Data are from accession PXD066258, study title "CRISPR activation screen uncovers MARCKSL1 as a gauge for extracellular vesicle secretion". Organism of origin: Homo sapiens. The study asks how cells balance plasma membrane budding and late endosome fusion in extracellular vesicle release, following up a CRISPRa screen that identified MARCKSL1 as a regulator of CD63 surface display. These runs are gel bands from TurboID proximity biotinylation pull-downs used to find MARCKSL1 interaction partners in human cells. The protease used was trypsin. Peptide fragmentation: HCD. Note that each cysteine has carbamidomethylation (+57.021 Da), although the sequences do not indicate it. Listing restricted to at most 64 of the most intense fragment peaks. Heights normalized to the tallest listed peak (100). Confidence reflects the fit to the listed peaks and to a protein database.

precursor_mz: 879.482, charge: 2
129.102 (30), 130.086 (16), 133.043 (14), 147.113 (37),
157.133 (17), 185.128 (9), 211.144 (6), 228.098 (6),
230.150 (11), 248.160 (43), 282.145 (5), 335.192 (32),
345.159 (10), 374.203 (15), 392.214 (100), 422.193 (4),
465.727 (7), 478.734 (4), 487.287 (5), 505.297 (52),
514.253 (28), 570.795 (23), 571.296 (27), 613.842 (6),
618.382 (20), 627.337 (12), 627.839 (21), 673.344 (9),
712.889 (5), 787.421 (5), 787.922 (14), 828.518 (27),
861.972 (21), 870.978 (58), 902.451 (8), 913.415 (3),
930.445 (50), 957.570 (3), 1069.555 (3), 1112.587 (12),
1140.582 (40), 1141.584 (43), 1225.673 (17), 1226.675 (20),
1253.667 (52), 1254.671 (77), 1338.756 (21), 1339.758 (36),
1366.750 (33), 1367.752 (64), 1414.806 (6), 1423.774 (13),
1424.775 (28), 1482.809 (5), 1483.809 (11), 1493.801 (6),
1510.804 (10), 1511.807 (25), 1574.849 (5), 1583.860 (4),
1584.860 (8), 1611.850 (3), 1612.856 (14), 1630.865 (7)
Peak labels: y1 at 147.113; y2 at 248.160; y3 at 335.192; y4 at 392.214; y5 at 505.297; y6 at 618.382; y8 at 828.518; y14²⁺ at 787.421; b2 at 185.128; b3 at 345.159; b6 at 673.344; b8 at 930.445; b8²⁺ at 465.727; b9²⁺ at 514.253; b10 at 1140.582; b10²⁺ at 570.795; b11 at 1253.667; b11²⁺ at 627.337; b12 at 1366.750; b13 at 1423.774; b14 at 1510.804; b15 at 1611.850; y1-H2O at 129.102; y1-NH3 at 130.086; y2-H2O at 230.150; y4-H2O at 374.203; y5-H2O at 487.287; b8-NH3 at 913.415; a2 at 157.133; a8 at 902.451; a10 at 1112.587; a11 at 1225.673; a12 at 1338.756; a14 at 1482.809; a15 at 1583.860; PL internal at 211.144; immonium C(cam) at 133.043; b10²⁺+i at 571.296; b10+i at 1141.584; a11+i at 1226.675; b11+i at 1254.671
Sequence: ALCATRQEPLLIGSTK
Chance of being right: 99%
Modified residues: only the fixed ones; Molecular formula: C75H132N22O24S; Calculated mass: 1756.9506 Da; Matched intensity: 73%; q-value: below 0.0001; Species: Homo sapiens; Observed mass: 1756.949 Da